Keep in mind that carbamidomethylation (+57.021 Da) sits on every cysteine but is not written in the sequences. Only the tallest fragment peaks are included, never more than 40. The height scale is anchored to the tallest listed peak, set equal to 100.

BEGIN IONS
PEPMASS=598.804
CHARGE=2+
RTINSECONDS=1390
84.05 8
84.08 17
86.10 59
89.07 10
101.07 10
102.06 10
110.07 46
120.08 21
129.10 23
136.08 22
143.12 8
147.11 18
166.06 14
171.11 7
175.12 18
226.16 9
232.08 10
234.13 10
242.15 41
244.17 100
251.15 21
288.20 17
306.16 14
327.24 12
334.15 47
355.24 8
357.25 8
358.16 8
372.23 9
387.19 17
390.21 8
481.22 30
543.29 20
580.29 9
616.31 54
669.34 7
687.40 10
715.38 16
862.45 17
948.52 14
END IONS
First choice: no confident match
Precursor neutral mass: 1195.593 Da

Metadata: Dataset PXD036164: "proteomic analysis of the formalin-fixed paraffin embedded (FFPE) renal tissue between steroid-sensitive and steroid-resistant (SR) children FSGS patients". Sample source (organism): Homo sapiens. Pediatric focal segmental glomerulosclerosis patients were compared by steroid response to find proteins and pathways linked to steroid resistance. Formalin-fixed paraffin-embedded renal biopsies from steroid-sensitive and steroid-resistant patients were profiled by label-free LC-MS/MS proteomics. Sample details: material: kidney biopsy, formalin-fixed paraffin-embedded; clinical group: focal segmental glomerulosclerosis (children). Proteins were cut into peptides with trypsin. Data were collected with HCD fragmentation on Q Exactive HF.